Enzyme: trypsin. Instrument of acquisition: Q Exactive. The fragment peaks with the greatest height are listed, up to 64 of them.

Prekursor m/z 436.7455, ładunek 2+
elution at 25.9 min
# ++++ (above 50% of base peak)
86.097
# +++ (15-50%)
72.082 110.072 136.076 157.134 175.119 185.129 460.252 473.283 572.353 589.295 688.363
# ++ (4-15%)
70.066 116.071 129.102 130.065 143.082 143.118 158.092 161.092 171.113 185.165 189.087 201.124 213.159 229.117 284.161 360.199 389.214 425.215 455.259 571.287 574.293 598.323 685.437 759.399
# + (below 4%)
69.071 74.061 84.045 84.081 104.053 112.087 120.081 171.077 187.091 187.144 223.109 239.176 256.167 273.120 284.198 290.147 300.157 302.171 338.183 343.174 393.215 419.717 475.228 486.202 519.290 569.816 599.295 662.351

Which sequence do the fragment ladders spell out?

The precursor ion at m/z 436.7455 carries charge 2+, so its neutral mass is 871.476 Da.

y ladder (C-terminus first), start = water + proton (19.018):
y1 175.119: +156.101 = R
y2 290.147: +115.028 = D
y3 389.214: +99.067 = V
y4 460.252: +71.038 = A
y5 589.295: +129.043 = E
y6 688.363: +99.068 = V
y7 759.399: +71.036 = A
Last y -> MH+ (whole peptide): 113.08 = L/I

Series: b; read from: N-terminus; start: a proton (1.007):
b2 185.129: +184.122 = possibly A + L/I
b3 284.198: +99.069 = V

The spectrum matches LAVEAVDR, whose calculated mass is 871.476 Da. The mass differences alone cannot distinguish L from I.

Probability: 99%
Interpreted peaks: 72.082 is imm V, 84.045 is imm E-H2O, 86.097 is imm L/I, 112.087 is imm R-NH3, 143.118 is int. AV-CO, 157.134 is a2+, 158.092 is y1-NH3+, 171.113 is int. AV, 175.119 is y1+, 185.129 is b2+, 201.124 is int. VE-CO, 229.117 is int. VE, 273.120 is y2-NH3+, 284.198 is b3+, 290.147 is y2+, 300.157 is int. AVE, 389.214 is y3+, 460.252 is y4+, 571.287 is y5-H2O+, 589.295 is y5+, 688.363 is y6+, 759.399 is y7+